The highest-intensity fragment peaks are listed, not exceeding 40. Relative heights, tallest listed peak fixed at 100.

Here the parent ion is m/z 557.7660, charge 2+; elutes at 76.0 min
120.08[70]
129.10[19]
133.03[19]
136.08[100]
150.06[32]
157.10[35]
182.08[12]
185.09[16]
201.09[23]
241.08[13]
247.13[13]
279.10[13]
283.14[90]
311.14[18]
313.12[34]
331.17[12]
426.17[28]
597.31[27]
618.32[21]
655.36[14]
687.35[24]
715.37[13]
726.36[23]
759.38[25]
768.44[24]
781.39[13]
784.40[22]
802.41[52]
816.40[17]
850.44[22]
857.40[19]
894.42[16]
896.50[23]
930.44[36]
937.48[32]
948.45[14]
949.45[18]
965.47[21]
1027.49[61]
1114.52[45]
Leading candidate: SPNEFKVYM (confidence 99%)
Calculated monoisotopic mass: 1113.5165 Da
Explained intensity: 55%
Bond coverage: 6 of 8
Source protein: Cytosolic non-specific dipeptidase (CNDP2, Q96KP4)
Protein positions: 370-378
Organism: Homo sapiens
Residues whose order the peaks leave open: F5-V7
Annotation:
mz,ion
120.08,F immonium
136.08,Y immonium
150.06,y1
157.10,a2
185.09,b2
313.12,y2
687.35,y5
715.37,int PNEFKV
784.40,b7-H2O
802.41,b7
816.40,y6
930.44,y7
937.48,a8
948.45,b8-NH3
965.47,b8
1027.49,y8
1114.52,p

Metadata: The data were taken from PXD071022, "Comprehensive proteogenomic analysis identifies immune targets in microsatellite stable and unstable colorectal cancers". Derived from Homo sapiens. Experimental condition: material: primary tumor tissue (rectum); clinical group: rectum adenocarcinoma; extract: HLA class I peptides (W6/32 immunoprecipitation). Proteolytic digestion was not part of the sample preparation. Instrument used: Orbitrap Ascend.